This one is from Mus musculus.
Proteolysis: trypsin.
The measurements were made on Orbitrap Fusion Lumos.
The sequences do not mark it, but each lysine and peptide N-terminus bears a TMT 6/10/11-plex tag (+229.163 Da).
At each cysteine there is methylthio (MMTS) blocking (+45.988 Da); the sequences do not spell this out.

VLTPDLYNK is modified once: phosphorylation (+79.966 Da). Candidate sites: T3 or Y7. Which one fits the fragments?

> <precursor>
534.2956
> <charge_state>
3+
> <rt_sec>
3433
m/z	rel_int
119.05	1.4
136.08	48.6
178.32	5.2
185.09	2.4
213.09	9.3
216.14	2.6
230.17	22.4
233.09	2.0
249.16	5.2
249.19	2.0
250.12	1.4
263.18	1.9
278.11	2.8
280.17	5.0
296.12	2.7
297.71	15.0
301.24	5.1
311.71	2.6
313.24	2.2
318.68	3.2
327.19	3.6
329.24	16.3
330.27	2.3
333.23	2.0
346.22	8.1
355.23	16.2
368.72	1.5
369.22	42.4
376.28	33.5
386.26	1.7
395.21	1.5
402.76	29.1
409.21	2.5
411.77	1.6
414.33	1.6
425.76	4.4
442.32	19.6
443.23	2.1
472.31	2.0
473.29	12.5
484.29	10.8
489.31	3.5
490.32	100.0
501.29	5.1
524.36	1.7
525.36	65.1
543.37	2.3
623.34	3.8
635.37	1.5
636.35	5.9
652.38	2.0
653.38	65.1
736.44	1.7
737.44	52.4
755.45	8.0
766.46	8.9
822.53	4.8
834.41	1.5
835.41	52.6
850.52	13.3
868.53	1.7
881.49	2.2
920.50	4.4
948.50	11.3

VLT[Phospho]PDLYNK, modified at T3. Ion(s) y3 at 653.38, b5 at 835.41 and b6 at 948.50: match for T3, no match for Y7.

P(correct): 99%
Explained peaks: immonium Y (136.08); internal PD-CO (185.09); internal PD (213.09); tag ion (230.17); internal YN-CO (250.12); internal YN (278.11); a1 (301.24); y3-NH3²⁺ (318.68); y3²⁺ (327.19); b1 (329.24); y1 (376.28); a2 (414.33); b2 (442.32); y2-H2O (472.31); y2-NH3 (473.29); y2 (490.32); b3-H3PO4 (525.36); b3 (623.34); y3-H2O (635.37); y3-NH3 (636.35); y3 (653.38); b5-H3PO4 (737.44); y4 (766.46); b5 (835.41); b6-H3PO4 (850.52); y5 (881.49); a6 (920.50); b6 (948.50)